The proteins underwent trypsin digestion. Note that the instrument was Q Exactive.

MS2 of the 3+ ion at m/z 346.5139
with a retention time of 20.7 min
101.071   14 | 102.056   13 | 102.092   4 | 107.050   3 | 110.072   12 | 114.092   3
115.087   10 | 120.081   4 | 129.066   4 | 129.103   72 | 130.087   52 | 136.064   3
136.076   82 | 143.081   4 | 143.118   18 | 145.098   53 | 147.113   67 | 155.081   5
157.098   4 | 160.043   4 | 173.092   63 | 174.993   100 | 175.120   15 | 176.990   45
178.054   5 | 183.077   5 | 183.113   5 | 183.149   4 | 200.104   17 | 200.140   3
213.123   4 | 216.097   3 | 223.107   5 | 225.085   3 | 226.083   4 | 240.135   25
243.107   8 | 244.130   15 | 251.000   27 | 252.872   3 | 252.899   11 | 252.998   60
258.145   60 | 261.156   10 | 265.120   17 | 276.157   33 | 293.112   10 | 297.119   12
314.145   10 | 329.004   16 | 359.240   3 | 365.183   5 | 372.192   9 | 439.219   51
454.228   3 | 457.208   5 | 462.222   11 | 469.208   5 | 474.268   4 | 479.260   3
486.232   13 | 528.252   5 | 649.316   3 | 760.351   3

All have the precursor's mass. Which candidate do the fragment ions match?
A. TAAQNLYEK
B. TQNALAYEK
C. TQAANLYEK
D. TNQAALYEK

Pick A, TAAQNLYEK.

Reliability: high
Ions assigned: Q immonium = 101.07; E immonium = 102.06; int. AA-28 = 115.09; y1-18 = 129.10; y1-17 = 130.09; Y immonium = 136.08; int. AA = 143.08; a2 = 145.10; y1 = 147.11; b2-18 = 155.08; b2 = 173.09; int. AQ = 200.10; int. QN = 243.11; b3 = 244.13; y2-18 = 258.15; int. YE-28 = 265.12; y2 = 276.16; int. YE = 293.11; int. AQN = 314.15; b4 = 372.19; y3 = 439.22; b5-17 = 469.21; b5 = 486.23; y5-17 = 649.32